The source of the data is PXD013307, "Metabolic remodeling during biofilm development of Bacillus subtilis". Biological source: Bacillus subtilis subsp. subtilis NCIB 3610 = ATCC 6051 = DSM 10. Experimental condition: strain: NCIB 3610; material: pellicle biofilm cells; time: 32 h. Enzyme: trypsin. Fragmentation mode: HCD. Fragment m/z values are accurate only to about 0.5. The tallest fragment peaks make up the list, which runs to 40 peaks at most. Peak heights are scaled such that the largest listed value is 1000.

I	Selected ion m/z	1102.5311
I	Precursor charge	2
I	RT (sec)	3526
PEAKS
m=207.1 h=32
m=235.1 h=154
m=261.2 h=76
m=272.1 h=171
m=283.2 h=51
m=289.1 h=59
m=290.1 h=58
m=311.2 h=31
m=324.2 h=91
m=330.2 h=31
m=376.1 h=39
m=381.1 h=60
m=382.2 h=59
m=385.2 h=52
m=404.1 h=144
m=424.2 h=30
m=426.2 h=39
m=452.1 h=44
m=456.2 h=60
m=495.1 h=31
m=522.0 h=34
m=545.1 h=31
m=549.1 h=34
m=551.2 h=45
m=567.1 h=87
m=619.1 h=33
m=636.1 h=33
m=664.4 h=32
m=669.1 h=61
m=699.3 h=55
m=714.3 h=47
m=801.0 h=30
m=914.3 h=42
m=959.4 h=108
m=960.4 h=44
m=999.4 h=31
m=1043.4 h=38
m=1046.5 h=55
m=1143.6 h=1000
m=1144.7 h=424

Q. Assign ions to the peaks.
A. 272.1 = y2 | 324.2 = b2 | 381.1 = b3 | 385.2 = y3 | 424.2 = a4 | 452.1 = b4 | 456.2 = y4 | 549.1 = b5-H2O | 567.1 = b5 | 699.3 = y7 | 714.3 = b6 | 914.3 = b8 | 959.4 = y9 | 960.4 = y9 isotope | 1043.4 = b9-H2O | 1046.5 = y10 | 1143.6 = y11 | 1144.7 = y11 isotope

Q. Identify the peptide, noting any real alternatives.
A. YC(+57.02)GADFSLFPSPYGSVALPR - 0.99

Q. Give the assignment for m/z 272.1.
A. Identity of m/z 272.1: y2 - the last 2 residues (PR), charge 1+.

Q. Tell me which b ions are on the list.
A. b2, b3, b4, b5, b6 and b8.

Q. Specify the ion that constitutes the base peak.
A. That's y11 at m/z 1143.6, in other words the last 11 residues (PSPYGSVALPR), charge 1+.